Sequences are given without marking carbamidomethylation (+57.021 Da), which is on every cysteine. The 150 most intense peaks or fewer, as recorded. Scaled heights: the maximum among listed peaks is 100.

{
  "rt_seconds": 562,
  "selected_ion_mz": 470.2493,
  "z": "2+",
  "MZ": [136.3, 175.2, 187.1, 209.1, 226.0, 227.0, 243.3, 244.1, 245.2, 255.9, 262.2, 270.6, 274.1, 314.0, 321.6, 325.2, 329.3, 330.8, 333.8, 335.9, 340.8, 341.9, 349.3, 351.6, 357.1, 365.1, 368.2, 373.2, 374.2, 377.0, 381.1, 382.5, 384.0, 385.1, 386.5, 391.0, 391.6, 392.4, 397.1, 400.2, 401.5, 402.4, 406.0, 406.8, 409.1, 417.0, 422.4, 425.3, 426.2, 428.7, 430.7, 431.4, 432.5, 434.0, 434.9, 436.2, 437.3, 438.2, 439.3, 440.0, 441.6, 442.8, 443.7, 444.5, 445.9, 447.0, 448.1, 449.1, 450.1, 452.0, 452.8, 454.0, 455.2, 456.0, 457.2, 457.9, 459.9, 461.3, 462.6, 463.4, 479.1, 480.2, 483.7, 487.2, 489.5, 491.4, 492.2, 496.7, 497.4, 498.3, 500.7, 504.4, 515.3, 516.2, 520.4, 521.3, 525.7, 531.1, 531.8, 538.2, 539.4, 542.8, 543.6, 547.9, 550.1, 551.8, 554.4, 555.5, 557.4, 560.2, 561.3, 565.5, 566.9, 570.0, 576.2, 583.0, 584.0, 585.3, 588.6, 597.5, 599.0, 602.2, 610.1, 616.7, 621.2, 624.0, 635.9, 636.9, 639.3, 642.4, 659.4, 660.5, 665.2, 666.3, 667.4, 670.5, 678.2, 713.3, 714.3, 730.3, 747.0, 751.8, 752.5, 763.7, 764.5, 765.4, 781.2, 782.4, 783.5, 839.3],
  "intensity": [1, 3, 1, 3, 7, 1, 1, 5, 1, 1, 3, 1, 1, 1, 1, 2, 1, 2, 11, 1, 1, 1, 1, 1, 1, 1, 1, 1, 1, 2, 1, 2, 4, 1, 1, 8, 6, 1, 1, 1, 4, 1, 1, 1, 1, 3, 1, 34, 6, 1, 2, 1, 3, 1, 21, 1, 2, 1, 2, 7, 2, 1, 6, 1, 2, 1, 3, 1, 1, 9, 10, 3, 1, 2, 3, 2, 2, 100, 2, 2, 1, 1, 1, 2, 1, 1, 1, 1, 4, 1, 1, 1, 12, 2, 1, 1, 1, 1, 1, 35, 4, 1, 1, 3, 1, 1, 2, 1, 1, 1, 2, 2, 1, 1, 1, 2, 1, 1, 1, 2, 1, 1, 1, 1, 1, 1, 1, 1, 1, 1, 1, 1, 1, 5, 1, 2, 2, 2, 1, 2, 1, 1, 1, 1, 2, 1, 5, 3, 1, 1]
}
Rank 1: ASDKIYSR (99%)
Monoisotopic mass: 938.4821 Da; Precursor mass error: +2.0 ppm; Matched intensity: 54%; Backbone bonds with an ion: 7 of 7; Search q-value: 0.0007; Observed mass: 938.484 Da; Order taken from the database: none
Peak identities:
y1+: 175.2
y2-H2O+: 244.1
y2+: 262.2
y5++: 333.8
y6++: 391.0
y3+: 425.3
y3+ M+1: 426.2
y7++: 434.9
parent-H2O++: 461.3
b5-H2O+: 497.4
b5-H2O+ M+1: 498.3
b5+: 515.3
b5+ M+1: 516.2
y4+: 538.2
y4+ M+1: 539.4
y5+: 666.3
y5+ M+1: 667.4

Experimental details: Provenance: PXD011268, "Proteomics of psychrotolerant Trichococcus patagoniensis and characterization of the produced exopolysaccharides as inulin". Organism(s): Trichococcus patagoniensis. For digestion, trypsin was used. Data were collected with CID fragmentation on LTQ Orbitrap. MS2 resolution: low (0.5 m/z tolerance).